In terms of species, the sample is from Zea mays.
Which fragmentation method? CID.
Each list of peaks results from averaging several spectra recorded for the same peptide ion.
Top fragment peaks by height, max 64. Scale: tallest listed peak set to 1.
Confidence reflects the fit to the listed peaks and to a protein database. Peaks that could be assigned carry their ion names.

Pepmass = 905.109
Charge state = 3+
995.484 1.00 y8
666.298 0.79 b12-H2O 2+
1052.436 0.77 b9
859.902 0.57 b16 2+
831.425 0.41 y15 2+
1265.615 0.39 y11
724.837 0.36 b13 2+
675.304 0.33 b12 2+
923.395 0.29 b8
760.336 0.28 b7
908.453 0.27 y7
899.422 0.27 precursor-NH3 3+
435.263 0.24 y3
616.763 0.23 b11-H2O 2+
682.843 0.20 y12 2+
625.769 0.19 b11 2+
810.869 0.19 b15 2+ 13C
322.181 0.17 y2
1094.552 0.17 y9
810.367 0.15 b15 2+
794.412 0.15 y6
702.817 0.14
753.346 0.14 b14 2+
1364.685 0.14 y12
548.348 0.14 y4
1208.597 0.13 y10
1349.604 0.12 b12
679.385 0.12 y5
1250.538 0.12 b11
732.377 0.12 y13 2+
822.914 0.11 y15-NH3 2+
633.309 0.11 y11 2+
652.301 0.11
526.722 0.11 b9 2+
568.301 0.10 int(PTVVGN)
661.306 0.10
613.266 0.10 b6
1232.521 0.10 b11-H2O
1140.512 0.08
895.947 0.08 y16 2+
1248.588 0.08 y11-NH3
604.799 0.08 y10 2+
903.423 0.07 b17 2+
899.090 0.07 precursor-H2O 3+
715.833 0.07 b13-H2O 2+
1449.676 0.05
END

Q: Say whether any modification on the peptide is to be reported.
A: Nope.

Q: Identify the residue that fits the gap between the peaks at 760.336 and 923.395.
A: The gap comes to 163.059. The residue that fits is tyrosine (Y), residue mass 163.063.

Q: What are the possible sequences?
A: HSLGMSFYEPTVVGNVSNDMLLFR 99%